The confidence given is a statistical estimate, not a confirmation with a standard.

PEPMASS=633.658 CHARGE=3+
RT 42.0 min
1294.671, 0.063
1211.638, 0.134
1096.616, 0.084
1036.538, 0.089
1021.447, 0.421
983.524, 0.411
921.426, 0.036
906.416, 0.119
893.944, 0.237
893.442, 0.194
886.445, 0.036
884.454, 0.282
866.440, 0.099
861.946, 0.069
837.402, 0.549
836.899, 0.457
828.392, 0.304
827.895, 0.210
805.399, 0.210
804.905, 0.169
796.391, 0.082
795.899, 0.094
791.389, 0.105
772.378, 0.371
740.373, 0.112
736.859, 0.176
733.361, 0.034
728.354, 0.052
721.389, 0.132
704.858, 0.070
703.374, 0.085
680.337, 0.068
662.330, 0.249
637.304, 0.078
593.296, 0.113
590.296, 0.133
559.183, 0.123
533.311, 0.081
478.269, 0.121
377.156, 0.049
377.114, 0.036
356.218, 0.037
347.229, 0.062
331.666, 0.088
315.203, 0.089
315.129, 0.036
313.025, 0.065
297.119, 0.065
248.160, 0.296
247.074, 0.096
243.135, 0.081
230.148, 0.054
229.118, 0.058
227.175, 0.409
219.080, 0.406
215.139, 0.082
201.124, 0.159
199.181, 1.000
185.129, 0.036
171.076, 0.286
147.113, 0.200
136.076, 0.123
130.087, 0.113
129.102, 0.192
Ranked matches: {"ILEANM[Oxidation]DIVYKDMVTK": 0.99}
Modified residues: oxidation on M6
Observed mass: 1897.952 Da
Order not fixed by the main ion series: N5-M6
Fragment ions:
ion	m/z
y(1)	147.11
y(2)	248.16
y(3)	347.23
y(4)	478.27
y(5)	593.30
y(6)	721.39
y(7)	884.45
y(8)	983.52
y(9)	1096.62
y(10)	1211.64
y(12)++	736.86
y(13)++	772.38
y(14)++	836.90
y(15)++	893.44
b(2)	227.18
b(3)	356.22
y(1)-H2O	129.10
y(1)-NH3	130.09
y(2)-H2O	230.15
y(6)-H2O	703.37
y(7)-H2O	866.44
y(11)-CH4SO	1294.67
y(12)-CH4SO++	704.86
y(14)-CH4SO++	804.91
y(14)-H2O++	827.90
y(14)-NH3++	828.39
a(2)	199.18
int(VT)	201.12
int(LE-CO)	215.14
int(DM-CO)	219.08
int(DI)	229.12
int(LE)	243.14
int(DM)	247.07
int(EAN-H2O)	297.12
int(EAN)	315.13
int(NM[Oxidation]D)	377.11
imm(Y)	136.08
y(14)++ iso1	837.40
y(15)++ iso1	893.94

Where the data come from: The sample derives from Homo sapiens. The peptides come from proteins digested with trypsin. Tandem mass spectra were obtained by HCD.